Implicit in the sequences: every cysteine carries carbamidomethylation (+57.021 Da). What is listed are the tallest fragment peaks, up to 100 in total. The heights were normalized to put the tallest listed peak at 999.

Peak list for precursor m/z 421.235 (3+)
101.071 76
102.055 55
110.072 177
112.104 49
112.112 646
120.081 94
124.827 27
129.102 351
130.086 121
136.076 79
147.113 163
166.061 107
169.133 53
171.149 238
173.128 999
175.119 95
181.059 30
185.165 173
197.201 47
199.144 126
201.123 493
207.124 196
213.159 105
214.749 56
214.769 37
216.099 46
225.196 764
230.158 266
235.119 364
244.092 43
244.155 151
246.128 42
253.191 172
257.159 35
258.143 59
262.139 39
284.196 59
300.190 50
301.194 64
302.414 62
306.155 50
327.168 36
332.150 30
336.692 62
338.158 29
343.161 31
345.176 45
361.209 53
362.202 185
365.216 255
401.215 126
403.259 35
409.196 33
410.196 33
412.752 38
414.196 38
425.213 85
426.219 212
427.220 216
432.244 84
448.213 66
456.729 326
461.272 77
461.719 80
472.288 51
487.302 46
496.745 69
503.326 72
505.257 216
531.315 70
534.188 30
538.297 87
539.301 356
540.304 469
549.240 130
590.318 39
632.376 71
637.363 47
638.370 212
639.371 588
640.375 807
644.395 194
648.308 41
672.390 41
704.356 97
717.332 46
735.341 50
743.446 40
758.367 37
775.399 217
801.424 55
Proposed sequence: (+26.02)-LLPHANEVSQK - 0.70
Neutral mass: 1260.683 Da
Fragment matches:
  147.113 y1
  362.202 y3
  461.272 y4
  590.318 y5
  704.356 y6
  775.399 y7
  456.729 y8 2+
  505.257 y9 2+
  253.191 b2
  487.302 b4
  244.155 b4 2+
  672.390 b6
  336.692 b6 2+
  801.424 b7
  401.215 b7 2+
  129.102 y1-H2O
  130.086 y1-NH3
  257.159 y2-H2O
  258.143 y2-NH3
  345.176 y3-NH3
  758.367 y7-NH3
  448.213 y8-NH3 2+
  496.745 y9-NH3 2+
  112.112 a1
  225.196 a2
  306.155 int. PHA
  343.161 int. NEV
  414.196 int. ANEV
  549.240 int. PHANE
  648.308 int. PHANEV
  101.071 Imm-Q
  102.055 Imm-E
  110.072 Imm-H

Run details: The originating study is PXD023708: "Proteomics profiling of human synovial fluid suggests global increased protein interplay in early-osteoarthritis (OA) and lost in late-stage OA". Sampled organism(s): Homo sapiens. The protein sample was treated with trypsin for digestion. The mass spectrometer used was Q Exactive HF-X, with HCD as the fragmentation method.